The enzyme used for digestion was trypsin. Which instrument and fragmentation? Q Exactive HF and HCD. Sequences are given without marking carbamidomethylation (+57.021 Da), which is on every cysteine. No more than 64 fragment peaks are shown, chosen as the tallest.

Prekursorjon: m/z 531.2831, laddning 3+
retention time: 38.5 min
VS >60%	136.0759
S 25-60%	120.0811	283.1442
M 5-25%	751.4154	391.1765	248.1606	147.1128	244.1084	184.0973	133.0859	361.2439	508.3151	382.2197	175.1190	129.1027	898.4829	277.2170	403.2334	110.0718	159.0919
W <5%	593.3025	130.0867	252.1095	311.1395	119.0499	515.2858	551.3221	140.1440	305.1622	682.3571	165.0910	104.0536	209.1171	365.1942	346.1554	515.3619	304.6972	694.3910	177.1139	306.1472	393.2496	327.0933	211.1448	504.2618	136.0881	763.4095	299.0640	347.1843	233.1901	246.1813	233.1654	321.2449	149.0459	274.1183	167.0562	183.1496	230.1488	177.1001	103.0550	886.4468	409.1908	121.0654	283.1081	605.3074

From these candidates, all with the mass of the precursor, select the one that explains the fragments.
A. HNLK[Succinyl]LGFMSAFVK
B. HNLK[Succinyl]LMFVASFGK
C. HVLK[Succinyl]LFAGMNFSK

Option A. b and y ions matched to peaks: 10 for A, 5 for B and 1 for C.

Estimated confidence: 0.99
Ion assignments: M immonium at 104.0536, H immonium at 110.0718, F immonium at 120.0811, y1-18 at 129.1027, y1-17 at 130.0867, y1 at 147.1128, y2 at 246.1813, b2 at 252.1095, int. SAF at 306.1472, b3-18 at 347.1843, b3 at 365.1942, y3 at 393.2496, y5 at 551.3221, b4 at 593.3025, y6 at 682.3571, b6 at 763.4095, y8 at 886.4468